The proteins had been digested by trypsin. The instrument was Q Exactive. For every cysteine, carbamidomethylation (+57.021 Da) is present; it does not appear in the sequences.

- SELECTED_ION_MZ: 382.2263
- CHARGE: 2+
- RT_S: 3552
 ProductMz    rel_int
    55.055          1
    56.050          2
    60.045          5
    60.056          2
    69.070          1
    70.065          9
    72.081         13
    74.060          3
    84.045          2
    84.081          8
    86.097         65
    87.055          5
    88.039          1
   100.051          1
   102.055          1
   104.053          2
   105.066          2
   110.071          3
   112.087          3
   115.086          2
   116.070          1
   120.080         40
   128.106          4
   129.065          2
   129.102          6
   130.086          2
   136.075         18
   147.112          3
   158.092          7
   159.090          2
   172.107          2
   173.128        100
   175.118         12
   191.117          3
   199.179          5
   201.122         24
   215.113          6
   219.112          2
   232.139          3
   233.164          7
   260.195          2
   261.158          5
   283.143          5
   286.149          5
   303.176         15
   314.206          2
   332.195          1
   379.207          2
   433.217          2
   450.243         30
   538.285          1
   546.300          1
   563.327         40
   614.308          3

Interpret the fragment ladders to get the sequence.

The precursor at m/z 382.2263 with charge 2+ has a neutral mass of 762.438 Da.

y series (read from the C-terminus; start 19.018, water plus a proton):
y1 175.118: +156.100 = R
y2 232.139: +57.021 = G
y3 303.176: +71.037 = A
y4 450.243: +147.067 = F
y5 563.327: +113.084 = L/I
The gap from the last y ion to the whole peptide (MH+) is 200.12, which corresponds to a gap consistent with L/I + S, or T + V

b series from the N-terminal end, starting value H+ (1.007):
b2 201.122: +200.115 = a gap consistent with L/I + S, or T + V
b3 314.206: +113.084 = L/I

The steps fix [200.115 Da]LFAGR, where a mass stands for residues that they leave open. Any L could be I.

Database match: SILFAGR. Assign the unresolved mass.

The gap of 200.115 is SI, calculated 200.116.
Total: 762.439 Da calculated, 762.438 Da from the precursor.

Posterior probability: 99%
Assignments:
| m/z | ion |
|---|---|
| 60.05 | a1 |
| 86.10 | imm L/I |
| 112.09 | imm R-NH3 |
| 120.08 | imm F |
| 129.07 | internal AG |
| 158.09 | y1-NH3 |
| 173.13 | a2 |
| 175.12 | y1 |
| 191.12 | internal FA-CO |
| 201.12 | b2 |
| 215.11 | y2-NH3 |
| 219.11 | internal FA |
| 232.14 | y2 |
| 233.16 | internal LF-CO |
| 261.16 | internal LF |
| 286.15 | y3-NH3 |
| 303.18 | y3 |
| 314.21 | b3 |
| 332.20 | internal LFA |
| 433.22 | y4-NH3 |
| 450.24 | y4 |
| 546.30 | y5-NH3 |
| 563.33 | y5 |